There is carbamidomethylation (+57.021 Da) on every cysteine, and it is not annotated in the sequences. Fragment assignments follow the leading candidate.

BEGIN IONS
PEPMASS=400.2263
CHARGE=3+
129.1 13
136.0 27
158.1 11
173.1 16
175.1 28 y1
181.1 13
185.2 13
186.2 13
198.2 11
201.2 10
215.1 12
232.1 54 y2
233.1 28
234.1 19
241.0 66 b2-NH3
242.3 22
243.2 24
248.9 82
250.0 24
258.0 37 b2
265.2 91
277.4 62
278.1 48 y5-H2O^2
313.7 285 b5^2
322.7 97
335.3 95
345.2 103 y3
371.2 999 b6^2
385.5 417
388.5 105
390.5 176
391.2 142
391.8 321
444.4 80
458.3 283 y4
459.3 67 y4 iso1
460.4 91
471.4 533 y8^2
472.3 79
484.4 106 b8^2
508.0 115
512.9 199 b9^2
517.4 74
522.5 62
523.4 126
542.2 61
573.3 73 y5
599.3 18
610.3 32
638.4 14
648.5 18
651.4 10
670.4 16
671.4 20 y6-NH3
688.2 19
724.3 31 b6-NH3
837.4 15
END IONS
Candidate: TRPRDDILGR - almost certain, 99%
PTMs: none
Calculated mass: 1197.6578 Da
Error: -0.6 ppm
Backbone bonds with an ion: 6 of 9
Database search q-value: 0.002
Order not fixed by the main ion series: T1-R2, P3-D5

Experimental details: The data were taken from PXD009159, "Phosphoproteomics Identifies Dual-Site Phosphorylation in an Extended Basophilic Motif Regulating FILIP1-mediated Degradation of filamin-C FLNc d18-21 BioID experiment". The sample comes from Mus musculus. The study asks which proteins lie close to the filamin-C (FLNc) Ig-like domains 18-21, including its unique insert, in contracting mouse myotubes, using quantitative BioID. SILAC-labelled C2 myotubes expressing BirA* alone, BirA*-FLNc d18-21 with biotin, or BirA*-FLNc d18-21 without biotin were mixed 1:1:1 before streptavidin pull-down. Digestion enzyme: trypsin. The data come from LTQ Orbitrap Elite. The fragment scans are low resolution (about ±0.5 m/z).